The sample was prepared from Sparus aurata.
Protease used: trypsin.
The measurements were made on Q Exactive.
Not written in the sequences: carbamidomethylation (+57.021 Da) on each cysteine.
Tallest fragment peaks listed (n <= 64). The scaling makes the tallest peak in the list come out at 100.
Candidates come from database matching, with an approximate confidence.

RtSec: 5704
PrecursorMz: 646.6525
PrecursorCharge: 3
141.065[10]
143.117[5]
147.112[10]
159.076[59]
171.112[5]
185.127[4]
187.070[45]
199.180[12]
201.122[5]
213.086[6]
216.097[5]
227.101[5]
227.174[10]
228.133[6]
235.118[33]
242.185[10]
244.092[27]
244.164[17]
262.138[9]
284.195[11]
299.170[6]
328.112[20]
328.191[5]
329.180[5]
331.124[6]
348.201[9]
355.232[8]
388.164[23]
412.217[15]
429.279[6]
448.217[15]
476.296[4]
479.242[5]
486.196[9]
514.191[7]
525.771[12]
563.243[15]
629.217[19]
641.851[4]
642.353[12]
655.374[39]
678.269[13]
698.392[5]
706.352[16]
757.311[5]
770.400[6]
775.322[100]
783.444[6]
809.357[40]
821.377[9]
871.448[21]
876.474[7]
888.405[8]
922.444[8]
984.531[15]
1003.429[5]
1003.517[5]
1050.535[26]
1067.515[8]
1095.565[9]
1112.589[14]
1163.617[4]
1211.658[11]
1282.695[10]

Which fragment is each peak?
y_6 = 775.322 | b_9 = 1050.535 | y_6++ = 388.164 | int(PDD) = 328.112 | int(PDDWD) = 629.217 | y_3 = 448.217 | y_4 = 563.243 | y_5 = 678.269 | b_9++ = 525.771 | b_2 = 242.185 | y_1 = 147.112 | y_2 = 262.138 | int(PHL) = 348.201 | y_7 = 888.405 | int(PDDW) = 514.191 | y_5-NH3++ = 331.124 | int(PHLM) = 479.242 | y_8 = 1003.429 | y_6-H2O = 757.311 | y_3-NH3++ = 216.097 | b_10 = 1163.617 | b_4 = 476.296

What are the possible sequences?
LKPHLMSQDIPDDWDK (prob. 99%)

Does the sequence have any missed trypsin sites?
Missed cleavages: none.